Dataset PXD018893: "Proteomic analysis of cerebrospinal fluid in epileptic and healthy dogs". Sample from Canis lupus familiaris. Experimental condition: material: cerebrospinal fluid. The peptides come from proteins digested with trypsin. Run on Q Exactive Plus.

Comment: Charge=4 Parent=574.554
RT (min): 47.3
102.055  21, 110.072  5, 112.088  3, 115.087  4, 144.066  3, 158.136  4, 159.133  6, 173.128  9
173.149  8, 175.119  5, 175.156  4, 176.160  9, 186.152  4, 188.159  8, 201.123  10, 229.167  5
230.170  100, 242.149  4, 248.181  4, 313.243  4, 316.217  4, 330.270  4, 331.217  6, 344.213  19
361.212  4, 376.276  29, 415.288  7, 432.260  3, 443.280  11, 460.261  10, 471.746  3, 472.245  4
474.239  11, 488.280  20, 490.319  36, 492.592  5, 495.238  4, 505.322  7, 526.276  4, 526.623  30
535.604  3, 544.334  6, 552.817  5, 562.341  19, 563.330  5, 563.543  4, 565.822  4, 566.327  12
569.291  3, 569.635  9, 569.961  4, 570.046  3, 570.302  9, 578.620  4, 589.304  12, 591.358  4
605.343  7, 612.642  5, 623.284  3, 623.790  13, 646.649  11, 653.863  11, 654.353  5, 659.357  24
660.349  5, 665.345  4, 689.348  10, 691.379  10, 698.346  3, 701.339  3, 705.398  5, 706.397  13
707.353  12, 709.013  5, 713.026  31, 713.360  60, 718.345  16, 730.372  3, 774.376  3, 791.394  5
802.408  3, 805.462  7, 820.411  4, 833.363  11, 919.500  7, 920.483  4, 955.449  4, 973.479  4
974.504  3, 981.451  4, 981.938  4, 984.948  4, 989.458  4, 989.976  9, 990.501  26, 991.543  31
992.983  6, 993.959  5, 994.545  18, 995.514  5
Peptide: (tmt)-TEEEDRK(tmt)EEEGEK(tmt) - 99%
Mods: a TMT 6/10/11-plex tag on the N-terminus, a TMT 6/10/11-plex tag on K7 and a TMT 6/10/11-plex tag on K13 | Theoretical neutral mass: 2294.1846 Da | Intensity explained: 38% | Cleavages seen: 11 of 12 | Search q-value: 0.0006 | Measured neutral mass: 2294.187 Da
Peak identities: y1 +K(tmt) = 376.28, y2 +E = 505.32, y3 +G = 562.34, y4 +E = 691.38, y5 +E = 820.41, y7++ +K(tmt)E = 653.86, y8+++ +R = 488.28, y9+++ +D = 526.62, y10+++ +E = 569.64, y11+++ +E = 612.64, b1 +(tmt)-T = 331.22, b2 +E = 460.26, b3 +E = 589.30, b4 +E = 718.35, b5 +D = 833.36, b6 +R = 989.46, b6++ = 495.24, b8+++ +K(tmt)E = 492.59, b9+++ +E = 535.60, b10+++ +E = 578.62, y3-H2O = 544.33, y5-H2O = 802.41, b7-NH3++ = 665.35, a2 = 432.26, precursor-H2O++++ = 570.05, precursor-NH3++++ = 570.30, imm E = 102.06, imm R-NH3 = 112.09, intact tag = 230.17